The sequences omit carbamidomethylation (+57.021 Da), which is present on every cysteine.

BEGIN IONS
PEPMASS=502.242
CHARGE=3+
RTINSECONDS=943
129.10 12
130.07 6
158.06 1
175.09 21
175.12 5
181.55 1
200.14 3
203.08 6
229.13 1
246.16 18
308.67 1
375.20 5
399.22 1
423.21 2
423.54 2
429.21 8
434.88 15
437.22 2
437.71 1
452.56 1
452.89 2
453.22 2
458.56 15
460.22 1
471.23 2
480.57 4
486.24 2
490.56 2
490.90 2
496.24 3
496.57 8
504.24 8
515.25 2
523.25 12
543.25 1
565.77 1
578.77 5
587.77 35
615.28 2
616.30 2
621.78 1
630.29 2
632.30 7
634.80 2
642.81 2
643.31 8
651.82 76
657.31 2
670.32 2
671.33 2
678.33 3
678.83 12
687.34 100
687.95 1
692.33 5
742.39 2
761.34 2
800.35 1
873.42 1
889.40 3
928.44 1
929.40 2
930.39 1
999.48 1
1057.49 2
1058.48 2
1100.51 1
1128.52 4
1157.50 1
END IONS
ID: MAKERQEQEEAR, 99%
Elemental formula: C59H101N21O23S; Intensity explained: 81%; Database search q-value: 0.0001; From protein: Src substrate cortactin (CTTN, Q14247); Species: Homo sapiens; Order not shown by the fragments: none
Peak identities: 175.12 (y1+), 246.16 (y2+), 375.20 (y3+), 504.24 (y4+), 632.30 (y5+), 761.34 (y6+), 889.40 (y7+), 523.25 (y8++), 587.77 (y9++), 651.82 (y10++), 434.88 (y10+++), 687.34 (y11++), 458.56 (y11+++), 203.08 (b2+), 460.22 (b4+), 308.67 (b5++), 873.42 (b7+), 437.22 (b7++), 565.77 (b9++), 630.29 (b10++), 229.13 (y2-NH3+), 615.28 (y5-NH3+), 578.77 (y9-H2O++), 642.81 (y10-H2O++), 643.31 (y10-NH3++), 678.33 (y11-H2O++), 678.83 (y11-NH3++), 175.09 (a2+), 496.24 (parent-H2O+++), 496.57 (parent-NH3+++), 200.14 (internal-AK), 543.25 (internal-ERQE)

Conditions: Origin (species): Homo sapiens. The study asks whether N-terminal cysteine proteins are acetylated by NatA or oxidised by the oxygen-sensing enzyme ADO. Here, FLAG-tagged JunB was immunoprecipitated from ADO knockout HAP1 cells treated with control siRNA or siRNA against NAA10 or NAA20, with two biological replicates each. The JunB N-terminal acetylation status was then determined by LC-MS/MS. Flag-Trap immunoprecipitation of JUNB-FLAG, on-bead reduction (DTT), alkylation (chloroacetamide), overnight Arg-C digestion, C18 desalting; nanoLC (Ultimate 3000, EASY-spray) coupled to Orbitrap Eclipse, label-free DDA. Sample conditions: strain: HAP1; material: cells; genotype: ADO knockout, transfected with JUNB-FLAG plasmid; health: chronic myelogenous leukemia derived cell line; treatment: non-targeting control siRNA; dose: 25 nM siRNA; medium: IMDM; extract: JUNB-FLAG immunoprecipitation (Flag-Trap), Arg-C digest. Fragment spectra were generated by HCD and measured on Orbitrap Eclipse.